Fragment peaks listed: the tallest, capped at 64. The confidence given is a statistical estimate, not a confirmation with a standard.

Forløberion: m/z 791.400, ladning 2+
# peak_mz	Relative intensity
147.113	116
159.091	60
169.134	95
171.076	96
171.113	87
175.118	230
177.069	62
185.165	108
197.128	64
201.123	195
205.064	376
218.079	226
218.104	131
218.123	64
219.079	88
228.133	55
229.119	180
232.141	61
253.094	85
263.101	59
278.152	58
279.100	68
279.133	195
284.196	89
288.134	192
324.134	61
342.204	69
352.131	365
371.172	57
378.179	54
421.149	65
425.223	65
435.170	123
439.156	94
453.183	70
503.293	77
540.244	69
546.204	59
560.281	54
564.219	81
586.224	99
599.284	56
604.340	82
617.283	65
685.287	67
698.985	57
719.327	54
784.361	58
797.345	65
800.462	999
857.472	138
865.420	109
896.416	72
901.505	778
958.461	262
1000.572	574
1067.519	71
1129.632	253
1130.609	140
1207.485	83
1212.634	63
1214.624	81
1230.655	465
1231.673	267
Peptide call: M(ox)GFTEVTPVTGASLR - 99%
Calculated monoisotopic mass: 1580.7868 Da; Backbone bonds with an ion: 9 of 14; Taxon: Homo sapiens; Residues whose order the peaks leave open: M1-G2, P8-V9, G11-L14
Ions assigned: 800.462 y8, 901.505 y9, 1000.572 y10, 1230.655 y12, 205.064 b2, 352.131 b3, 1129.632 y11, 175.118 y1, 201.123 int. VT, 288.134 b3-CH4SO, 229.119 int. EV, 435.170 b4-H2O, 169.134 int. PV-CO, 604.340 y6, 564.219 b5-H2O, 503.293 y5, 453.183 b4, 197.128 int. PV, 177.069 a2, 324.134 a3

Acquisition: The sample was prepared from Homo sapiens. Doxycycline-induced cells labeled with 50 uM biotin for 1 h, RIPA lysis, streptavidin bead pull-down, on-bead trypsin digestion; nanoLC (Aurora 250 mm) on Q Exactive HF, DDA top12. The peptides come from proteins digested with trypsin. MS/MS acquired on Q Exactive HF. Peaks come from MaxQuant's processed lists, in which most multiply charged fragments are given as 1+.